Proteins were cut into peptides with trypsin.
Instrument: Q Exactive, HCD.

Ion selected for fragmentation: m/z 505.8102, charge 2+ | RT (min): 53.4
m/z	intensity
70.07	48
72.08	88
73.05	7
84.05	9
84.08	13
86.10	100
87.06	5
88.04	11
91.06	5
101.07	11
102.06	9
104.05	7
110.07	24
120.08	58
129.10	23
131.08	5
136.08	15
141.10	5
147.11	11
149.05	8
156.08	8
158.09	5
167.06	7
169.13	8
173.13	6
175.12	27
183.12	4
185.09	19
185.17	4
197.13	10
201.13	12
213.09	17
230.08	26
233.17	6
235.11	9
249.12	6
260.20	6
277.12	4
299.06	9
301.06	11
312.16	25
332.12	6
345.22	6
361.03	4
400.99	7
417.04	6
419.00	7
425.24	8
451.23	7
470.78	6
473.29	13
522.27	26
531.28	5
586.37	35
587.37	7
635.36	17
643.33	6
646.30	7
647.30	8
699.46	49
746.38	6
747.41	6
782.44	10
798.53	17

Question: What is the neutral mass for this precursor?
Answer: 1009.606 Da, obtained as 2 × (m/z − 1.00728).

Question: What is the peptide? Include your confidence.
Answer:
* DPVLLQGIR (very strong)

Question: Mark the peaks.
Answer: 70.07: immonium P | 72.08: immonium V | 84.05: immonium Q-NH3 | 86.10: immonium L/I | 88.04: a1 | 101.07: immonium Q | 158.09: y1-NH3 | 169.13: PV-CO internal | 175.12: y1 | 185.09: a2 | 197.13: PV internal | 213.09: b2 | 312.16: b3 | 425.24: b4 | 586.37: y5 | 699.46: y6 | 798.53: y7